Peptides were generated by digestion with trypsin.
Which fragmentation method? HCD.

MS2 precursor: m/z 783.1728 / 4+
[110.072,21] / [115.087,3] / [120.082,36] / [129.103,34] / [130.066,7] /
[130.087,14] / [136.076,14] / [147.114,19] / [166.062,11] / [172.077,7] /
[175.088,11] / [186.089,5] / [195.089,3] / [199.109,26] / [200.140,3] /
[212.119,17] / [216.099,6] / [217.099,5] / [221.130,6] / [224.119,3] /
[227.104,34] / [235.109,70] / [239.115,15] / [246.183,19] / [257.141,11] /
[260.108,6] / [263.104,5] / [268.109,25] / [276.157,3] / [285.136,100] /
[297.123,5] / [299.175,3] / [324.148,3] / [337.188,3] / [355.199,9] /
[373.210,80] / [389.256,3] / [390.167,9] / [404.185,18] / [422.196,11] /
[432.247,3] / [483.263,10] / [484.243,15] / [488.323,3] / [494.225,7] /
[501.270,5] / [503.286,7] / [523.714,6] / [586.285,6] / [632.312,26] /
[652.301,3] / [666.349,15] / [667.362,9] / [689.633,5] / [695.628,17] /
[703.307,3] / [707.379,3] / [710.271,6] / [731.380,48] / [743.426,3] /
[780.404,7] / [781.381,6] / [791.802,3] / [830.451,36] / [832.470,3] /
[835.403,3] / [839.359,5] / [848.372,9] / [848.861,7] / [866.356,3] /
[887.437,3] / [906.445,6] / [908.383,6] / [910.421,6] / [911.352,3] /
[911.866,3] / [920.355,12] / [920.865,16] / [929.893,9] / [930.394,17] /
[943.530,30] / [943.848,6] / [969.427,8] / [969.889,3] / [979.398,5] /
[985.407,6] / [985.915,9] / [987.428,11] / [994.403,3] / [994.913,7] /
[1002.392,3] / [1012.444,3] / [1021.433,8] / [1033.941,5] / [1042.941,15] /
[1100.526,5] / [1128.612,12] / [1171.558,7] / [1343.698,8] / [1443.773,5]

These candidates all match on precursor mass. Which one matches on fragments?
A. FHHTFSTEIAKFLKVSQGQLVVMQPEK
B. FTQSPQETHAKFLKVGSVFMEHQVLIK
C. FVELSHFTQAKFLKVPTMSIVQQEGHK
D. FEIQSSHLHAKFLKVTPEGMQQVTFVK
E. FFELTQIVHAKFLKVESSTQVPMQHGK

FHHTFSTEIAKFLKVSQGQLVVMQPEK (A). Per candidate, the matched b and y ions number 19 for A, 1 for B, 2 for C, 3 for D and 1 for E.

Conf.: 0.99
Matched peaks:
147.114 → y1
276.157 → y2
373.210 → y3
501.270 → y4
632.312 → y5
731.380 → y6
830.451 → y7
943.530 → y8
1128.612 → y10
1343.698 → y12
285.136 → b2
422.196 → b3
175.088 → b4+++
987.428 → b8
494.225 → b8++
1100.526 → b9
1171.558 → b10
586.285 → b10++
780.404 → b13++
129.103 → y1-H2O
130.087 → y1-NH3
130.066 → y2-NH3++
355.199 → y3-H2O
483.263 → y4-H2O
484.243 → y4-NH3
404.185 → b3-H2O
652.301 → b5-H2O
969.427 → b8-H2O
257.141 → a2
186.089 → QG internal
199.109 → PE-CO internal
200.140 → AK internal
216.099 → SQ internal
217.099 → FS-H2O internal
227.104 → PE internal
235.109 → FS internal
239.115 → HT internal
260.108 → MQ internal
299.175 → GQL internal
389.256 → KFL internal
488.323 → FLKV internal
110.072 → imm. H
120.082 → imm. F